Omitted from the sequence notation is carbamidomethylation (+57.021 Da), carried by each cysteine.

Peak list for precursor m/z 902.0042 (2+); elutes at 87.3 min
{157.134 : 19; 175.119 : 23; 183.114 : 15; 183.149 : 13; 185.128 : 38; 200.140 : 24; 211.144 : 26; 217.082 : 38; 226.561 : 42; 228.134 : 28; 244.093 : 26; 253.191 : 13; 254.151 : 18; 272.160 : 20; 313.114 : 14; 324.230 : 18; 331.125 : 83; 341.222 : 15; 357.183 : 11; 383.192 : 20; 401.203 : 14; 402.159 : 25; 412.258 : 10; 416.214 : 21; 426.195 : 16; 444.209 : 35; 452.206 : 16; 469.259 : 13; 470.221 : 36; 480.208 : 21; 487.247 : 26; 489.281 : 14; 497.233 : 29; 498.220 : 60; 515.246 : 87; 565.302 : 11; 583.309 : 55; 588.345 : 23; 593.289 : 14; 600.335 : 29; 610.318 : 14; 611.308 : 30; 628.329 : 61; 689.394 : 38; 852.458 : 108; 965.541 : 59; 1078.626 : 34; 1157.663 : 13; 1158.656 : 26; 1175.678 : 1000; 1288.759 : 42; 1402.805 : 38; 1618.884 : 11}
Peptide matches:
#1 IASENLPLIYTVNSLR - 0.50
#2 LASENLPLIYTVNSLR - 0.50
The sequence fits with Ile and with Leu.
What each peak is (best match):
{157.134 : 19 (a2); 175.119 : 23 (y1); 183.114 : 15 (unassigned); 183.149 : 13 (int(LP-CO)); 185.128 : 38 (b2); 200.140 : 24 (int(NL-CO)); 211.144 : 26 (int(LP)); 217.082 : 38 (int(SE)); 226.561 : 42 (unassigned); 228.134 : 28 (int(NL)); 244.093 : 26 (int(EN)); 253.191 : 13 (unassigned); 254.151 : 18 (b3-H2O); 272.160 : 20 (b3); 313.114 : 14 (int(SEN-H2O)); 324.230 : 18 (int(LPL)); 331.125 : 83 (int(SEN)); 341.222 : 15 (unassigned); 357.183 : 11 (unassigned); 383.192 : 20 (b4-H2O); 401.203 : 14 (b4); 402.159 : 25 (int(ASEN)); 412.258 : 10 (unassigned); 416.214 : 21 (unassigned); 426.195 : 16 (unassigned); 444.209 : 35 (int(SENL)); 452.206 : 16 (unassigned); 469.259 : 13 (unassigned); 470.221 : 36 (unassigned); 480.208 : 21 (unassigned); 487.247 : 26 (a5); 489.281 : 14 (y4); 497.233 : 29 (b5-H2O); 498.220 : 60 (b5-NH3); 515.246 : 87 (b5); 565.302 : 11 (unassigned); 583.309 : 55 (unassigned); 588.345 : 23 (y5); 593.289 : 14 (unassigned); 600.335 : 29 (a6); 610.318 : 14 (b6-H2O); 611.308 : 30 (b6-NH3); 628.329 : 61 (b6); 689.394 : 38 (y6); 852.458 : 108 (y7); 965.541 : 59 (y8); 1078.626 : 34 (y9); 1157.663 : 13 (y10-H2O); 1158.656 : 26 (y10-NH3); 1175.678 : 1000 (y10); 1288.759 : 42 (y11); 1402.805 : 38 (y12); 1618.884 : 11 (y14)}

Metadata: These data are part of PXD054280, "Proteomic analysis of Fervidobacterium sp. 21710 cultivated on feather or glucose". For digestion, trypsin was used. The mass spectrometer was Orbitrap Exploris 480.